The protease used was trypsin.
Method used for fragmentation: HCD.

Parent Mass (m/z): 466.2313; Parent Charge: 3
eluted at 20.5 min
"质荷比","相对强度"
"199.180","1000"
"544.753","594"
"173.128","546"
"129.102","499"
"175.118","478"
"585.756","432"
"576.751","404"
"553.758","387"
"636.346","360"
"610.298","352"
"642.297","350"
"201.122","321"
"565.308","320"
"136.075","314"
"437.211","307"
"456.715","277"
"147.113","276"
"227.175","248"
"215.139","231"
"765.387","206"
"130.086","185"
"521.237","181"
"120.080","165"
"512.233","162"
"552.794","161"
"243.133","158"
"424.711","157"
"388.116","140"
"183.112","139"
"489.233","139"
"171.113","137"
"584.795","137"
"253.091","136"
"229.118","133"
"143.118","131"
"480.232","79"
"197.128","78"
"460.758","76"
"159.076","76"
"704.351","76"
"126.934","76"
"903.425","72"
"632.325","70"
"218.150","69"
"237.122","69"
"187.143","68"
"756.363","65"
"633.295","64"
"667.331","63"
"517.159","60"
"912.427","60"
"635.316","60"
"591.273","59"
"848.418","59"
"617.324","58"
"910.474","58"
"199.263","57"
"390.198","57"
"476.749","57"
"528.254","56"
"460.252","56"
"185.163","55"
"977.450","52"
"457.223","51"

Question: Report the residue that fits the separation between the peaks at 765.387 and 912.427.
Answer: The gap amounts to 147.040; the matching residue is methionine (M) with oxidation at residue mass 147.035.

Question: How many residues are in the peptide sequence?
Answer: Number of residues: 11.

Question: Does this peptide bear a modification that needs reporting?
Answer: Yes, oxidation on M5.

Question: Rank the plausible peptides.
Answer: LLEEM[Oxidation]EAKFDR - high, 99%

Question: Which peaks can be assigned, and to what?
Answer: immonium F (120.080), y1 (175.118), a2 (199.180), internal LE-CO (215.139), b2 (227.175), internal LE (243.133), y3 (437.211), y7^2+ (456.715), y8-CH4SO^2+ (489.233), y8-H2O^2+ (512.233), y8^2+ (521.237), y9-CH4SO^2+ (553.758), y4 (565.308), y9-H2O^2+ (576.751), y9^2+ (585.756), y10-CH4SO^2+ (610.298), y10-H2O^2+ (633.295), y5 (636.346), y10^2+ (642.297), y6 (765.387), y7-CH4SO (848.418), y7 (912.427)